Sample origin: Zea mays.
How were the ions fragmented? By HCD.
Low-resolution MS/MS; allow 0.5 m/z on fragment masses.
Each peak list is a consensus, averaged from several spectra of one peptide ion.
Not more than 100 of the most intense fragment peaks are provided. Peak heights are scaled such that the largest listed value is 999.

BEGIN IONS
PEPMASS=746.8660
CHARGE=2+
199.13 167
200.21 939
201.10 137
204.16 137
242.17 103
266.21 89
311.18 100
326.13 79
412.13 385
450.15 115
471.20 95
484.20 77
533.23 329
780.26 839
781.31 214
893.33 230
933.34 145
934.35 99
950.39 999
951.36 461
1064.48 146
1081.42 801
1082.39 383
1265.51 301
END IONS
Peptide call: NLALMGISC[Carbamidomethyl]SQNGK
How sure: 99%
Modified residues: carbamidomethylation on C9 | Chemical formula: C60H105N19O21S2 | Share of listed intensity explained: 87%
Marked peaks: 200.21 a2, 204.16 y2, 412.13 b4, 533.23 y5, 780.26 y7, 781.31 y7+i, 893.33 y8, 933.34 y9-NH3, 934.35 y9-NH3+i, 950.39 y9, 951.36 y9+i, 1064.48 y10-NH3, 1081.42 y10, 1082.39 y10+i, 1265.51 y12